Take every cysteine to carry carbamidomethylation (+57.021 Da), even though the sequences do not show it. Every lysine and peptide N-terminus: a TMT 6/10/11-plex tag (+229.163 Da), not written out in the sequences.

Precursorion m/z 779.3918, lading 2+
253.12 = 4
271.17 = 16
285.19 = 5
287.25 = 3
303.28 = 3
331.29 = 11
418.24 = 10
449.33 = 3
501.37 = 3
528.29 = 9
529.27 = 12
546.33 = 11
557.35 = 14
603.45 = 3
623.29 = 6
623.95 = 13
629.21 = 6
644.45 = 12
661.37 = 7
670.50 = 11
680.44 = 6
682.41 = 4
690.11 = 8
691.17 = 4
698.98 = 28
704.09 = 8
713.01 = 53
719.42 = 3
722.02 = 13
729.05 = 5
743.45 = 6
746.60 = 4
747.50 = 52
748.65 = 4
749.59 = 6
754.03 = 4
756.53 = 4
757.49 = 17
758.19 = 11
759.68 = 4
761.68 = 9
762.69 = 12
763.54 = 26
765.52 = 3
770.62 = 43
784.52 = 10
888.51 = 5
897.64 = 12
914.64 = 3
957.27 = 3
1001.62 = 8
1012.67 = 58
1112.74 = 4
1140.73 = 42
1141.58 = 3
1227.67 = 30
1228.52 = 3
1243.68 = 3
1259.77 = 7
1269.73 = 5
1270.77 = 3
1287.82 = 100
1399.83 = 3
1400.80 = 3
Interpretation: TPELNLDQFHD
How sure: high
Elemental formula: C66[13C]4H105N16[15N]O23; Precursor mass error: +1.1 ppm; Intensity explained: 64%; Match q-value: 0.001; From protein: Calnexin (CANX, P27824); Position in protein: 171-181; Order not fixed by the main ion series: P2-E3
Interpreted peaks: 271.17 [y2] | 418.24 [y3] | 546.33 [y4] | 661.37 [y5] | 888.51 [y7] | 1001.62 [y8] | 501.37 [y8 2+] | 1227.67 [y10] | 331.29 [b1] | 557.35 [b3] | 670.50 [b4] | 784.52 [b5] | 897.64 [b6] | 1012.67 [b7] | 1140.73 [b8] | 1287.82 [b9] | 713.01 [b10 2+] | 253.12 [y2-H2O] | 528.29 [y4-H2O] | 757.49 [y6-NH3] | 1269.73 [b9-H2O] | 704.09 [b10-H2O 2+] | 303.28 [a1] | 1259.77 [a9] | 529.27 [y4-NH3 or a3] | 770.62 [precursor-H2O 2+] | 1141.58 [b8 13C] | 1228.52 [y10 13C]

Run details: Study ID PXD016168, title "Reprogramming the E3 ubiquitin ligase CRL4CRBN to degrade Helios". Material from Homo sapiens was analysed. The peptides come from proteins digested with trypsin. Precursors were fragmented using CID; instrument: Orbitrap Fusion Lumos. Low-resolution MS/MS; allow 0.5 m/z on fragment masses.